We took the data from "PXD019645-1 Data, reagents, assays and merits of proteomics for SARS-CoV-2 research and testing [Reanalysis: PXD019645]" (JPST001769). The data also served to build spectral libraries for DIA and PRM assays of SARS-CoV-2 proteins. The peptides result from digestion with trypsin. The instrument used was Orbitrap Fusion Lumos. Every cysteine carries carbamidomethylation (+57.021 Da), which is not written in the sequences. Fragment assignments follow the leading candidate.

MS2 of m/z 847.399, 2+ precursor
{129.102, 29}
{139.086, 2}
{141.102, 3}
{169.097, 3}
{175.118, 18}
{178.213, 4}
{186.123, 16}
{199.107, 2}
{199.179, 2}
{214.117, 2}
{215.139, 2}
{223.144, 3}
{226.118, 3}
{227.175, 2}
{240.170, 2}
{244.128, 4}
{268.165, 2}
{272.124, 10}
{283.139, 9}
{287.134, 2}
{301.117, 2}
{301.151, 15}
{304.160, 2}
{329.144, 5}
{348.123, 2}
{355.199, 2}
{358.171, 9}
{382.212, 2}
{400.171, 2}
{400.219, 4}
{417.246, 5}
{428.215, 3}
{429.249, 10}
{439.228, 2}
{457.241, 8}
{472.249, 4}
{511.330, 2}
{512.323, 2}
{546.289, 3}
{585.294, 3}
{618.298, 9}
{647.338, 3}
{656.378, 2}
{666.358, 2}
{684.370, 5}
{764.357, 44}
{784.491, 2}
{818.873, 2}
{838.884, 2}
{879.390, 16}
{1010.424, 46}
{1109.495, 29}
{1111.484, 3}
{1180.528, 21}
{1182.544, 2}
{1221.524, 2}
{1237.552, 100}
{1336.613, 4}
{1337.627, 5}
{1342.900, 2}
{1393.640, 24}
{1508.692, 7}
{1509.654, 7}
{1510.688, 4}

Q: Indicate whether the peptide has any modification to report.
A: No modification to report.

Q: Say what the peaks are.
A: 169.10 = b2-NH3+, 175.12 = y1+, 186.12 = b2+, 214.12 = GVG internal, 244.13 = KD internal, 272.12 = DGV internal, 283.14 = b3-H2O+, 287.13 = y2-NH3+, 301.15 = b3+, 304.16 = y2+, 329.14 = DGVG internal, 348.12 = SME internal, 358.17 = b4+, 400.22 = y3-NH3+, 417.25 = y3+, 439.23 = b5-H2O+, 457.24 = b5+, 546.29 = y4+, 585.29 = b7+, 666.36 = b8-H2O+, 684.37 = b8+, 764.36 = y6+, 818.87 = y15++, 838.88 = precursor-NH3++, 879.39 = y7+, 1010.42 = y8+, 1109.50 = y9+, 1180.53 = y10+, 1237.55 = y11+, 1336.61 = y12+, 1337.63 = y12+ isotope, 1393.64 = y13+

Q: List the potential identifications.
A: {"GKDGVGAVMDSMELER": "99%"}

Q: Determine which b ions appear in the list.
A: b2, b3, b4, b5, b7 and b8.

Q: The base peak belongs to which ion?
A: What appears at m/z 1237.552 is y11+, namely the last 11 residues (GAVMDSMELER), charge 1+.